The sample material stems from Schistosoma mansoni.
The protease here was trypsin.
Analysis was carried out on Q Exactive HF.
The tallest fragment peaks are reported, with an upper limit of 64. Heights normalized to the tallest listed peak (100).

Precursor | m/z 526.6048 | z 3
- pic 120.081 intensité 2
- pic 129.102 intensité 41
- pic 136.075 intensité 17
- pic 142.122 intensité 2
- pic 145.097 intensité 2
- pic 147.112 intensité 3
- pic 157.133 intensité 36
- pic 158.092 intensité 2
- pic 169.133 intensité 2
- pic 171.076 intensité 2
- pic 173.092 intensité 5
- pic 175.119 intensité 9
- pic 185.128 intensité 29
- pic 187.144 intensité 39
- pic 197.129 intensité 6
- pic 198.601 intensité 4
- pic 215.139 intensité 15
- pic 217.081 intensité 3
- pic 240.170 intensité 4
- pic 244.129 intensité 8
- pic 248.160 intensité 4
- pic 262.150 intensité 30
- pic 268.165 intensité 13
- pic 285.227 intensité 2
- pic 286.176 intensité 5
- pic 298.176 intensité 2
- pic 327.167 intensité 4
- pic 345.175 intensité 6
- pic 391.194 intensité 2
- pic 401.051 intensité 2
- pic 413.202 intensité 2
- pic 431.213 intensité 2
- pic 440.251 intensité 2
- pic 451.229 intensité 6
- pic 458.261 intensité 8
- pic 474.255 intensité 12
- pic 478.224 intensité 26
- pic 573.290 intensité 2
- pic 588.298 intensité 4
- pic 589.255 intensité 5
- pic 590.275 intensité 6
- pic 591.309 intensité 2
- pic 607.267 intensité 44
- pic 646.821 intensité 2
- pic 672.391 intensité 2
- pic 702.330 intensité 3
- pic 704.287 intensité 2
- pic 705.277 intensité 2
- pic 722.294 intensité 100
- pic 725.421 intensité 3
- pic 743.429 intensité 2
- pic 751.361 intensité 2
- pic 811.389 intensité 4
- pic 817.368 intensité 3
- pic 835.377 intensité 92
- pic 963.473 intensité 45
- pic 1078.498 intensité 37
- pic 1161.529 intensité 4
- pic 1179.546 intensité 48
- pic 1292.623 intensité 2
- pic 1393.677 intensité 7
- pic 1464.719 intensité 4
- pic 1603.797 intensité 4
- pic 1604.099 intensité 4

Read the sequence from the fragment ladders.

With a charge of 3+, the precursor at m/z 526.6048 amounts to 1576.793 Da as a neutral molecule.

Start at 19.018 (water plus a proton) and follow the y series from the C-terminus:
y1 175.119: +156.101 = R
y2 262.150: +87.031 = S
y3 391.194: +129.044 = E
y4 478.224: +87.030 = S
y5 607.267: +129.043 = E
y6 722.294: +115.027 = D
y7 835.377: +113.083 = L/I
y8 963.473: +128.096 = K
y9 1078.498: +115.025 = D
y10 1179.546: +101.048 = T
y11 1292.623: +113.077 = L/I
y12 1393.677: +101.054 = T
y13 1464.719: +71.042 = A
From the final y ion to the whole peptide (MH+): 113.08 = L/I

Series: b; read from: N-terminus; start: a proton (1.007):
b2 185.128: +184.121 = a gap consistent with A + L/I
b3 286.176: +101.048 = T
b ion 743.429: +457.253 = a stretch that the mass alone does not identify

The match is the peptide IATLTDKIDESESR. Its calculated mass is 1576.794 Da. The steps do not tell L from I, so the letters chosen there are not shown by the ladders.

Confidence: 0.99
Peak assignments:
y1	175.119
y2	262.150
y3	391.194
y4	478.224
y5	607.267
y6	722.294
y7	835.377
y8	963.473
y9	1078.498
y10	1179.546
y10++	590.275
y11	1292.623
y11++	646.821
y12	1393.677
y13	1464.719
b2	185.128
b3	286.176
b7	743.429
y1-NH3	158.092
y5-H2O	589.255
y6-H2O	704.287
y7-H2O	817.368
y10-H2O	1161.529
b3-H2O	268.165
b7-H2O	725.421
a2	157.133
internal AT-CO	145.097
internal AT	173.092
internal TL-CO	187.144
internal TL-H2O	197.129
internal TL	215.139
internal TD	217.081
internal DK	244.129
internal TDK-H2O	327.167
internal TDK	345.175
internal TLTD	431.213
internal LTDK	458.261